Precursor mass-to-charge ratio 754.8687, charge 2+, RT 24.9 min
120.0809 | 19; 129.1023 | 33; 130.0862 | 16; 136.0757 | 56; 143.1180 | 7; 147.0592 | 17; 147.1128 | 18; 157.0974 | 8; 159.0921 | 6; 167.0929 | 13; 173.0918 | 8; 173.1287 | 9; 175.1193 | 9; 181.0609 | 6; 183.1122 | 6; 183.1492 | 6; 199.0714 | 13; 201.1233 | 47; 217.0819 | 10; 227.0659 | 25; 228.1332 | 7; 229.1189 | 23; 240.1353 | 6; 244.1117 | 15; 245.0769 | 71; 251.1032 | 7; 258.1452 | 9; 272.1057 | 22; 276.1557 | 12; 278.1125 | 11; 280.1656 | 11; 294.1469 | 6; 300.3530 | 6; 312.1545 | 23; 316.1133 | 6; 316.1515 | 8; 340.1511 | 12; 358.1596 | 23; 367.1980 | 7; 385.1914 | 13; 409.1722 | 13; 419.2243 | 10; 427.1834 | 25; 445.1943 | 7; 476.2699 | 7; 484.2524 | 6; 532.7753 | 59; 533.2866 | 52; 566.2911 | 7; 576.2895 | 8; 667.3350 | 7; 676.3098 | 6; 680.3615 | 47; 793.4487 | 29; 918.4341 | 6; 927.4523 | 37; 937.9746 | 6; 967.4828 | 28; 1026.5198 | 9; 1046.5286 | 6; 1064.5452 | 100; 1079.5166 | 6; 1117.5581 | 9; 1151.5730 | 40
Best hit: EDISPC(pam)IFGSIEK - 0.90
Modifications: propionamide on C6 | Calculated mass: 1507.7228 Da | Intensity explained: 70% | Observed mass: 1507.723 Da | Residues the ladder does not order: E1-D2, S10-I11
Peak labels: [(120.08, "F immonium"), (129.10, "y1-H2O+"), (130.09, "y1-NH3+"), (147.11, "y1+"), (173.13, "int(IS-CO)"), (183.11, "int(IS-H2O)"), (201.12, "int(IS)"), (217.08, "a2+"), (227.07, "b2-H2O+"), (229.12, "int(DI)"), (244.11, "int(PC(pam)-CO)"), (245.08, "b2+"), (258.15, "y2-H2O+"), (272.11, "int(PC(pam))"), (276.16, "y2+"), (316.15, "int(DIS)"), (340.15, "b3-H2O+"), (358.16, "b3+"), (385.19, "int(PC(pam)I)"), (427.18, "b4-H2O+"), (445.19, "b4+"), (476.27, "y4+"), (484.25, "y8++"), (532.78, "y9++"), (533.29, "y5+"), (576.29, "y10++"), (676.31, "int(PC(pam)IFGS)"), (680.36, "y6+"), (793.45, "y7+"), (967.48, "y8+"), (1046.53, "y9-H2O+"), (1064.55, "y9+"), (1151.57, "y10+")]

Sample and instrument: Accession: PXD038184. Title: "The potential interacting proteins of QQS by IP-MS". The biological material was derived from Arabidopsis thaliana. Conditions of this sample: material: anthers; time: flower stage 12-15; extract: immunoprecipitate. Digest: trypsin. Setup: LTQ, HCD.